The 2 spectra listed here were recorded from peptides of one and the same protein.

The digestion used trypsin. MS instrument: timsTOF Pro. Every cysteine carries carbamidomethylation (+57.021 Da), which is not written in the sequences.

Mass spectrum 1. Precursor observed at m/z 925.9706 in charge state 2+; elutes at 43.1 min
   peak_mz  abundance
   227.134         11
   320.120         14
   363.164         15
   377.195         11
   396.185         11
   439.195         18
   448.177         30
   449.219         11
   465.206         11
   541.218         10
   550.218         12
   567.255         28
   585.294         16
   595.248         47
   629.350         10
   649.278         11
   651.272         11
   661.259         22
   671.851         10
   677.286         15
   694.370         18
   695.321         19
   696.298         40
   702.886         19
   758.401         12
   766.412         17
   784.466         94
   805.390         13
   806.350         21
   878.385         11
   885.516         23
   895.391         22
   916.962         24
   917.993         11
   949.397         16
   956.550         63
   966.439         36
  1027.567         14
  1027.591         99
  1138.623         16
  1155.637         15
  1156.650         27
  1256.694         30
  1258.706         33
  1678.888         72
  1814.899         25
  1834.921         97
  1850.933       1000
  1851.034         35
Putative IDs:
1. GDFQFTQAATGGGQIKPK - 99%
Ion assignments:
320.12  b3
448.18  b4
567.26  a5
595.25  b5
696.30  b6
766.41  y15²⁺
784.47  y8
806.35  b7-H2O
885.52  y9
895.39  b8
916.96  p-H2O²⁺
949.40  b9-NH3
956.55  y10
966.44  b9
1027.59  y11
1138.62  y12-NH3
1155.64  y12
1256.69  y13
1678.89  y16
1850.93  p

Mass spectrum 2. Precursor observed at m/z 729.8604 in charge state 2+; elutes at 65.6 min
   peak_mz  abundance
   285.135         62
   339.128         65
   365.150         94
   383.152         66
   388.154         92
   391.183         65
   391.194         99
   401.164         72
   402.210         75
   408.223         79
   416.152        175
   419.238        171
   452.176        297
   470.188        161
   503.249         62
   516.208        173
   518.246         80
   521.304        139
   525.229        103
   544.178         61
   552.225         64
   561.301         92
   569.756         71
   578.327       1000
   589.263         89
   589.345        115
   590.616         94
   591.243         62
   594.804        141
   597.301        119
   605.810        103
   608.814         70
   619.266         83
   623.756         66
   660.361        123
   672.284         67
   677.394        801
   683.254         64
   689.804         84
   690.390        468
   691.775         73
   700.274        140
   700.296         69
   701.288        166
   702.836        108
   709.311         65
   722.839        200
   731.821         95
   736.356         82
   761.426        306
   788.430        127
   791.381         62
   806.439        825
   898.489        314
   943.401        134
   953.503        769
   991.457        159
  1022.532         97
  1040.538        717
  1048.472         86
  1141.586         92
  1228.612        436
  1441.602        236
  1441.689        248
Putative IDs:
1. ETSTSFEVGLNFK - 99%
Ion assignments:
391.19  y3-NH3
401.16  b4-H2O
408.22  y3
521.30  y4
561.30  y5-NH3
578.33  y5
605.81  y11-H2O²⁺
677.39  y6
788.43  y7-H2O
806.44  y7
953.50  y8
1022.53  y9-H2O
1040.54  y9
1141.59  y10
1228.61  y11

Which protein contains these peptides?
Complement component C9 (c9, A0A6P6K562, Carassius auratus).

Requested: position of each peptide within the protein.
ETSTSFEVGLNFK (234-246), GDFQFTQAATGGGQIKPK (442-459).

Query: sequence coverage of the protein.
5% coverage, from 31 of 655 residues.